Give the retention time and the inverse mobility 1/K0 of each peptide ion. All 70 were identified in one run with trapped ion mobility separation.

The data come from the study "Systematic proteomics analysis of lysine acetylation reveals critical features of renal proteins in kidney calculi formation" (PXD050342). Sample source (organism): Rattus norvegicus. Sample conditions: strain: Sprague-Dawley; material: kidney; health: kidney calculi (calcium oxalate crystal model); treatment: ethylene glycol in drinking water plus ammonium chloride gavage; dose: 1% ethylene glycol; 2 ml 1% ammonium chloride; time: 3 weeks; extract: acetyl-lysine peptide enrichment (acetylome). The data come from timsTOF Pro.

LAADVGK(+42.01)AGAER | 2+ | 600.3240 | 15.1 min | 0.900
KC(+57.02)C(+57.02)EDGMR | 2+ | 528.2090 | 5.2 min | 0.854
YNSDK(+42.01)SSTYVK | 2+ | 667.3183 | 12.3 min | 0.977
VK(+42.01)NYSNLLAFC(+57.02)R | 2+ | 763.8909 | 43.6 min | 1.044
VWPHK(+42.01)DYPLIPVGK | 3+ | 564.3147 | 41.7 min | 0.835
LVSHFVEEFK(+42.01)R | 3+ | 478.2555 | 32.6 min | 0.806
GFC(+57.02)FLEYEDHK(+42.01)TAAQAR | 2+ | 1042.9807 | 37.3 min | 1.242
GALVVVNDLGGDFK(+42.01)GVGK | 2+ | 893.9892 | 48.8 min | 1.150
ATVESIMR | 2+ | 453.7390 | 17.9 min | 0.815
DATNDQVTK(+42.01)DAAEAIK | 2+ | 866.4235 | 27.2 min | 1.110
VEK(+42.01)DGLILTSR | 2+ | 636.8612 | 32.2 min | 0.973
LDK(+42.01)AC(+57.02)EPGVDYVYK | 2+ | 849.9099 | 30.6 min | 1.085
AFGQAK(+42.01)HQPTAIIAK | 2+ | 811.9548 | 21.5 min | 1.141
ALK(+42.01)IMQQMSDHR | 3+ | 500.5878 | 28.3 min | 0.810
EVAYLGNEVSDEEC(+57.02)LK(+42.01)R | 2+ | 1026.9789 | 34.4 min | 1.195
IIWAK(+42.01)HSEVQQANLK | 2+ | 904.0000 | 26.8 min | 1.179
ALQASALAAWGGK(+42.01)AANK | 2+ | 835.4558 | 39.1 min | 1.120
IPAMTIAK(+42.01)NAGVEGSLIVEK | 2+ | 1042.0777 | 49.1 min | 1.239
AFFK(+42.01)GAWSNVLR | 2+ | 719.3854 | 48.9 min | 1.031
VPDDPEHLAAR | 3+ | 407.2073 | 14.4 min | 0.765
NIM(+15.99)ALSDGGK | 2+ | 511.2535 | 13.3 min | 0.841
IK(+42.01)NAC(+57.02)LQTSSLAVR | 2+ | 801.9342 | 28.2 min | 1.081
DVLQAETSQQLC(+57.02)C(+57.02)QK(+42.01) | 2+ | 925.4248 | 31.6 min | 1.125
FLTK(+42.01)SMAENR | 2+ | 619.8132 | 23.6 min | 0.944
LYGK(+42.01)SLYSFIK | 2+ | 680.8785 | 48.5 min | 1.017
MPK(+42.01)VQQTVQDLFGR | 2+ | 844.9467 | 50.4 min | 1.101
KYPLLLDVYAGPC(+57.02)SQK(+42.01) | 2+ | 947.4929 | 48.7 min | 1.169
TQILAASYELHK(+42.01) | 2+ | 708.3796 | 36.5 min | 1.051
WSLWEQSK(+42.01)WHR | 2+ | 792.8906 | 41.0 min | 1.069
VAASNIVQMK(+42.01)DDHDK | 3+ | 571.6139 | 22.9 min | 0.837
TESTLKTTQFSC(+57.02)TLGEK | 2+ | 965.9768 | 39.7 min | 1.194
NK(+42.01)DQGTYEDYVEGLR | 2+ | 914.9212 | 34.6 min | 1.128
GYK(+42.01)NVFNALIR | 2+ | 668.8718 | 49.7 min | 0.985
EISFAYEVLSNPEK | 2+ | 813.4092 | 45.5 min | 1.076
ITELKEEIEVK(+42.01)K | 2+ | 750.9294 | 24.0 min | 1.069
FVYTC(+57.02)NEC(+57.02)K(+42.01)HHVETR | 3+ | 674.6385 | 11.9 min | 0.935
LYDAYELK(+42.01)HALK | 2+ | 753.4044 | 37.4 min | 1.128
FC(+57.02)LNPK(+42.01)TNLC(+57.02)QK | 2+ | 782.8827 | 33.5 min | 1.072
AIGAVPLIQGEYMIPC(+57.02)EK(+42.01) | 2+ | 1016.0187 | 53.5 min | 1.200
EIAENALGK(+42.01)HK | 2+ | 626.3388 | 13.4 min | 0.959
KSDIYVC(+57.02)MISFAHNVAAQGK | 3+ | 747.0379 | 45.3 min | 1.008
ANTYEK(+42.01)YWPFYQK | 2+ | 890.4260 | 47.1 min | 1.117
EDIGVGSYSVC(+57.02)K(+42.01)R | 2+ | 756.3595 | 27.8 min | 1.023
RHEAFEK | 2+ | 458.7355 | 5.2 min | 0.810
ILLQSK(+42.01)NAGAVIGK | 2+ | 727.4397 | 33.6 min | 1.045
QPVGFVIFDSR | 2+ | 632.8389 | 47.0 min | 0.952
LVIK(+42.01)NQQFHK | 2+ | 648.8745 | 17.8 min | 0.983
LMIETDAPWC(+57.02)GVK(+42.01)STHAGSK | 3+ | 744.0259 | 38.1 min | 0.990
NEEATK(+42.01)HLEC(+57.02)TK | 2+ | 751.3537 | 8.9 min | 1.036
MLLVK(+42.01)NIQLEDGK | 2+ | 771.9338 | 44.7 min | 1.061
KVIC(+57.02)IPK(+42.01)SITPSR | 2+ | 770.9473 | 29.2 min | 1.062
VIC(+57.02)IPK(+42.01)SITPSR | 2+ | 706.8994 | 37.0 min | 1.013
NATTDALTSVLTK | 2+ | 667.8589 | 39.3 min | 0.980
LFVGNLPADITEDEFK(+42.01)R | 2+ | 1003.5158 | 51.3 min | 1.203
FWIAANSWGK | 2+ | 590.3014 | 43.0 min | 0.919
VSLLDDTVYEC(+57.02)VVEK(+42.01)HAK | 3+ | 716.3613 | 45.8 min | 0.963
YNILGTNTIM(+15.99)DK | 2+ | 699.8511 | 30.9 min | 1.020
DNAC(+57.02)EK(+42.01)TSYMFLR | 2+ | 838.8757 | 42.0 min | 1.068
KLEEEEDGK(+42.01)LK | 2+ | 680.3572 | 11.4 min | 1.007
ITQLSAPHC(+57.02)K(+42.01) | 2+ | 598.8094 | 17.7 min | 0.930
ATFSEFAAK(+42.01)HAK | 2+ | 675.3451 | 21.7 min | 1.040
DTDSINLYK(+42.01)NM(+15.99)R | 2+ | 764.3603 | 26.5 min | 1.033
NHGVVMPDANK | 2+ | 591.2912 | 9.6 min | 0.937
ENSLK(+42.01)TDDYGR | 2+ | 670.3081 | 15.3 min | 0.965
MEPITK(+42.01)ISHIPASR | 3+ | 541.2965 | 32.6 min | 0.848
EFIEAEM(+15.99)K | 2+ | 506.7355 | 15.5 min | 0.842
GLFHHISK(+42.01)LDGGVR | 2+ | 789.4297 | 26.3 min | 1.092
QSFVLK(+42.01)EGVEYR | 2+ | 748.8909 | 36.1 min | 1.047
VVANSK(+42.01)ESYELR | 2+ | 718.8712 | 20.8 min | 1.013
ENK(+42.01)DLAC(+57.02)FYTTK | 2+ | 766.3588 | 32.6 min | 1.028